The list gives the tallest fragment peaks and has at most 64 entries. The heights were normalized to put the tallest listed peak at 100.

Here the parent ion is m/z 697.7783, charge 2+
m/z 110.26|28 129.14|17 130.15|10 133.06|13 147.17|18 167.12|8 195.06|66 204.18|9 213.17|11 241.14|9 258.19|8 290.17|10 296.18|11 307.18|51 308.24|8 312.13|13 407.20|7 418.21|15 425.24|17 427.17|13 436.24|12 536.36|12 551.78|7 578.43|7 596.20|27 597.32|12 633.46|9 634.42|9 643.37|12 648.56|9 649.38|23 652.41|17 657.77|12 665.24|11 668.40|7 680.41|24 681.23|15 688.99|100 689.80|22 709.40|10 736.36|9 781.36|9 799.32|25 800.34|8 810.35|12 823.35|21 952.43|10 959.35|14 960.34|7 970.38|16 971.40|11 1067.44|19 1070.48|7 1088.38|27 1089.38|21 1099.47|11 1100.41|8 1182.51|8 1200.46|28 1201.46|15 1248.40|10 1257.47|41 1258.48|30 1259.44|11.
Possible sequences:
- HGTEC[Carbamidomethyl]TLC[Carbamidomethyl]Q[Deamidated]C[Carbamidomethyl]K (0.99)
Theoretical neutral mass: 1393.5425 Da
Mass error: -0.3 ppm
Bonds covered: 10 of 10
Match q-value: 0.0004
Source protein: Protein kinase C-binding protein NELL2 (NELL2, Q99435)
Protein positions: 790-800
Measured neutral mass: 1393.542 Da
Peak identities: y1-H2O (129.14) | y1 (147.17) | a2 (167.12) | b2 (195.06) | b3 (296.18) | y2 (307.18) | b4-H2O (407.20) | y3-H2O (418.21) | b4 (425.24) | y3 (436.24) | y4 (596.20) | y4 13C (597.32) | b6-H2O (668.40) | precursor-H2O^2 (688.99) | y5 (709.40) | b7-H2O (781.36) | b7 (799.32) | b7 13C (800.34) | y6 (810.35) | b8 (959.35) | b8 13C (960.34) | y7 (970.38) | y7 13C (971.40) | b9-H2O (1070.48) | b9 (1088.38) | b9 13C (1089.38) | y8 (1099.47) | y8 13C (1100.41) | y9-H2O (1182.51) | y9 (1200.46) | y9 13C (1201.46) | b10 (1248.40) | y10 (1257.47) | y10 13C (1258.48)

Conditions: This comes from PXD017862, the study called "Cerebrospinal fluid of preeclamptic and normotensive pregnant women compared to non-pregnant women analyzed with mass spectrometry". Source species: Homo sapiens. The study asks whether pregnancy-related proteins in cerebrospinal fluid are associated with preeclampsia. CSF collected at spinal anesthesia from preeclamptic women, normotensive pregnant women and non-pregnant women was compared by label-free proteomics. Recorded for this sample: material: cerebrospinal fluid; clinical group: non-pregnant. The peptides come from proteins digested with trypsin. Setup: Orbitrap Fusion Lumos, HCD. Fragment tolerance: 0.5 m/z.